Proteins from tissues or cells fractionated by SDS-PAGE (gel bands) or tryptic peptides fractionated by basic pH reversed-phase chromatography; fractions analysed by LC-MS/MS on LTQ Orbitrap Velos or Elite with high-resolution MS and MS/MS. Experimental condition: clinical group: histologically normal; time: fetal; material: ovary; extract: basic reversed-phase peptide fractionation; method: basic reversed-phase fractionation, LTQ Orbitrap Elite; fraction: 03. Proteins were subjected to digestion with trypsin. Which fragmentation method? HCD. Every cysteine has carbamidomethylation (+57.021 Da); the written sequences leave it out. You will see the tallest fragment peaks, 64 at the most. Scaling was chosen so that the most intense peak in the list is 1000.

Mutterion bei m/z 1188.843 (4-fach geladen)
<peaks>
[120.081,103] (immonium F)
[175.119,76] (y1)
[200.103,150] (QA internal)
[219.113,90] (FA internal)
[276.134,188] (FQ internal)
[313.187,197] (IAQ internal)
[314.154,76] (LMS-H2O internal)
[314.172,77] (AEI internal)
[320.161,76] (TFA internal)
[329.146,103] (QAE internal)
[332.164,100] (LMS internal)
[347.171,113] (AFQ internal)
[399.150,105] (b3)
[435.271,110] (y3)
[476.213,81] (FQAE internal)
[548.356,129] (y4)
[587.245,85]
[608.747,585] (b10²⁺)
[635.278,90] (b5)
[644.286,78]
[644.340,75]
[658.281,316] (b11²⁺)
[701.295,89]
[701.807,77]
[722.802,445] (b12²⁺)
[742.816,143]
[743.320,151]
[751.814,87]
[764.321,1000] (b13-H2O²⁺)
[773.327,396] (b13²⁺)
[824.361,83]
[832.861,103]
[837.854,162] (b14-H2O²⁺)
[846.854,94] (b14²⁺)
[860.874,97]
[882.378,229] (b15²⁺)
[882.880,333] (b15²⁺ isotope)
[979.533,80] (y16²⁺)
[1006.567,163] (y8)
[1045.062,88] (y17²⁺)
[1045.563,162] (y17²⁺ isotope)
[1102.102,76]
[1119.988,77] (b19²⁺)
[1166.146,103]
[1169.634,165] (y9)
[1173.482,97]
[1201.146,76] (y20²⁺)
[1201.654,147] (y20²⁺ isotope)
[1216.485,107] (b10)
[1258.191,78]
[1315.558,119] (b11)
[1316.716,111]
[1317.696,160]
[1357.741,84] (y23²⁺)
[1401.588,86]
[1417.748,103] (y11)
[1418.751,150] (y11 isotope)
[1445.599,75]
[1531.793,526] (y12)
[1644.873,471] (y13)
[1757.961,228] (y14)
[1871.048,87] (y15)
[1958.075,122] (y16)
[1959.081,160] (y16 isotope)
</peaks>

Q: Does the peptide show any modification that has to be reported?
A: Yep: carbamylation on the N-terminus.

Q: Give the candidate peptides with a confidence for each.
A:
* [+43.0058]-PEEVHHGEEEVETFAFQAEIAQLMSLIINTFYSNKEIFLR | 99%